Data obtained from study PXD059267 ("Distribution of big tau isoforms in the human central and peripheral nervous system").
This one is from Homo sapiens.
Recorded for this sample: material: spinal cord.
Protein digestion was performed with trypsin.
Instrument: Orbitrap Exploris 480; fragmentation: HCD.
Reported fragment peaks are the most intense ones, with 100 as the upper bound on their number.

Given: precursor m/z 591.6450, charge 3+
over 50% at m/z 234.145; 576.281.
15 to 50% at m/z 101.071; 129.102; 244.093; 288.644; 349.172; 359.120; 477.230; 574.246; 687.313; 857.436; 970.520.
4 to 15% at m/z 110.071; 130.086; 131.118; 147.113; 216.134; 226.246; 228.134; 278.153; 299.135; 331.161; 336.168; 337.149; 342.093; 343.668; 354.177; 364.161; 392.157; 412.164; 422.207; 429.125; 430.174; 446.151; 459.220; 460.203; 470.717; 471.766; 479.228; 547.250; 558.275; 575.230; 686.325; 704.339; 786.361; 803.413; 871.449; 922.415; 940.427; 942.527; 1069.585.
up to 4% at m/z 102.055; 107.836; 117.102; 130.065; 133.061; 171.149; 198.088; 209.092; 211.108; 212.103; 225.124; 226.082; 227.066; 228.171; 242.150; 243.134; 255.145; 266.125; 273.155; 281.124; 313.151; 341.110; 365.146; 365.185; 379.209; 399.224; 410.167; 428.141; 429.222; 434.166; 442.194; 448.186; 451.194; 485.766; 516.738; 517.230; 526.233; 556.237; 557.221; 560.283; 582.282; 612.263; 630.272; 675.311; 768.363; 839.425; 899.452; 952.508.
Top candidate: VKLEESGGGLVQPGGSMK
Estimated confidence: 99%
Modifications: none | Error: -0.4 ppm | Matched intensity: 47% | Backbone bonds with an ion: 10 of 17
Annotated peaks: 147.113 y1 | 278.153 y2 | 365.185 y3 | 422.207 y4 | 479.228 y5 | 576.281 y6 | 288.644 y6^2 | 704.339 y7 | 803.413 y8 | 228.171 b2 | 857.436 b9 | 429.222 b9^2 | 970.520 b10 | 485.766 b10^2 | 1069.585 b11 | 129.102 y1-H2O | 130.086 y1-NH3 | 558.275 y6-H2O | 686.325 y7-H2O | 687.313 y7-NH3 | 343.668 y7-H2O^2 | 839.425 b9-H2O | 952.508 b10-H2O | 942.527 a10 | 212.103 internal-PGG | 228.134 internal-GGL | 299.135 internal-PGGS | 430.174 internal-PGGSM | 101.071 immonium Q | 102.055 immonium E